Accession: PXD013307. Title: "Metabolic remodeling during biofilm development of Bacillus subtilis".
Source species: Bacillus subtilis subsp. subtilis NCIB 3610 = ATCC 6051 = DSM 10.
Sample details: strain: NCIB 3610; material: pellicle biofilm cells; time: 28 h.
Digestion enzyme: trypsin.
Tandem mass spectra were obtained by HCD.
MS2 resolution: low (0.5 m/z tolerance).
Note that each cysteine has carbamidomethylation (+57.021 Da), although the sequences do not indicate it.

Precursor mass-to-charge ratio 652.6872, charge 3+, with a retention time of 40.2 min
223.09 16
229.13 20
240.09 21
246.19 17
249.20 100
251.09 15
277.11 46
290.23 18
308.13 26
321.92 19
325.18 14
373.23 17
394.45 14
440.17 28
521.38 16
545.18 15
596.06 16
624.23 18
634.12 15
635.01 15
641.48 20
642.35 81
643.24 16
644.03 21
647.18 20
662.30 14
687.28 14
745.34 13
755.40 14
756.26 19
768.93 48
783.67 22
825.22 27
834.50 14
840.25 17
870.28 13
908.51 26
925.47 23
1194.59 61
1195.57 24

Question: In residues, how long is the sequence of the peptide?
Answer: It contains 17 residues.

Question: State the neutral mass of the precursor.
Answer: Take the m/z, subtract 1.00728, multiply what remains by 3, and you get 1955.040 Da.

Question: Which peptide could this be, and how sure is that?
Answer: IYIDEKPVQDIPAEGLR 0.99

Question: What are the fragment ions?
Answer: 249.20: a2 | 277.11: b2 | 321.92: y6++ | 545.18: y5 | 624.23: y6-H2O | 634.12: b5 | 642.35: y6 | 643.24: y6 iso1 | 662.30: y12++ | 745.34: b6-NH3 | 755.40: y7 | 840.25: y15++ | 870.28: y8 | 1194.59: y11 | 1195.57: y11 iso1